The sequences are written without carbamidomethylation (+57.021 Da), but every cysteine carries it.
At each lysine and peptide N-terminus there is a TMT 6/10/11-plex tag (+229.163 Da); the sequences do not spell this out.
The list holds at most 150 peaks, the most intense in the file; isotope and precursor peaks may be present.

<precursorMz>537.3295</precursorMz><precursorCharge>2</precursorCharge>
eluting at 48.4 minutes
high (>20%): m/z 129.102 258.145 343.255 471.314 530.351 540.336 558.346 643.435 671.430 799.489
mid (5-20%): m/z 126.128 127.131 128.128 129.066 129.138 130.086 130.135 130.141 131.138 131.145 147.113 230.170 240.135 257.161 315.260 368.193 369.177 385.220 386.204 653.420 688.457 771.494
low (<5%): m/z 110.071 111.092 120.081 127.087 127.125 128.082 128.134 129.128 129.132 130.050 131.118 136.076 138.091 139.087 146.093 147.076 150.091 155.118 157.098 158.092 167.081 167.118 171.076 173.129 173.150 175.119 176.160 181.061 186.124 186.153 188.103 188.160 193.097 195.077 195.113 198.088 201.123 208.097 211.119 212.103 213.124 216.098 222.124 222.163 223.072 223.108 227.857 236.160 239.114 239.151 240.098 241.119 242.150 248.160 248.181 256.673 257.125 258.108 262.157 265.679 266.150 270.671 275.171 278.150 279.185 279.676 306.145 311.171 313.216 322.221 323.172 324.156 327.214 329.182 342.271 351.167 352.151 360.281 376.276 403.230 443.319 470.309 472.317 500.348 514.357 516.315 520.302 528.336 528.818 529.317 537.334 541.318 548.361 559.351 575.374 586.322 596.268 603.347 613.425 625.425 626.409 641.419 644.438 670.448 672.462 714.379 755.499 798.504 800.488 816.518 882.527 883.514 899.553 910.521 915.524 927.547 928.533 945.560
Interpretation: LQSIIDR (0.70)
Fragment assignments: b3 at 558.346 | b2 at 471.314 | b4 at 671.430 | a4 at 643.435 | b1 at 343.255 | a3 at 530.351 | b3-H2O at 540.336 | tag ion at 230.170 | reporter at 128.128 | reporter at 130.141 | reporter at 130.135 | reporter at 127.131 | b4-H2O at 653.420 | a1 at 315.260 | y3-NH3 at 386.204 | reporter at 126.128 | reporter at 131.138 | reporter at 131.145 | y3-H2O at 385.220 | reporter at 129.138 | a2 at 443.319 | reporter at 129.132 | int SI-CO at 173.129 | reporter at 128.134 | parent-NH3^2+ at 528.818 | reporter at 127.125 | b3 M+1 at 559.351 | parent^2+ at 537.334 | y1 at 175.119 | int QSI at 329.182 | int QS-H2O at 198.088 | int SI at 201.123 | int QSI-H2O at 311.171 | b3-NH3 at 541.318 | y3 at 403.230 | int QS at 216.098 | a4 M+1 at 644.438 | b2 M+1 at 472.317 | y4 at 516.315 | y5 at 603.347 | int QS-CO at 188.103 | y6-NH3 at 714.379 | y1-NH3 at 158.092 | parent-NH3^2+ M+1 at 529.317 | y5-NH3 at 586.322 | reporter at 129.128

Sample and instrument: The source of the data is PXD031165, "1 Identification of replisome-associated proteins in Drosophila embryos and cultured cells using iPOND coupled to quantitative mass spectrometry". Organism: Drosophila melanogaster. iPOND (isolation of proteins on nascent DNA) coupled to TMT quantitative proteomics was used to identify replication fork-associated proteins in post-MZT Drosophila embryos and cultured S2 cells. EdU pulse-labelled samples were compared with thymidine chase controls across biological replicates multiplexed in one TMT experiment per system. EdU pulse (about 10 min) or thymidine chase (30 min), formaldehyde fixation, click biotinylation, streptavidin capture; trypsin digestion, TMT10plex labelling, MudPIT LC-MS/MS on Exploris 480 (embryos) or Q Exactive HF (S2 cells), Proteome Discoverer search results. Conditions of this sample: extract: iPOND streptavidin pull-down of EdU-labelled nascent chromatin; multiplexed conditions: EdU pulse and thymidine chase replicates. For digestion, trypsin was used. Peptides were fragmented with HCD.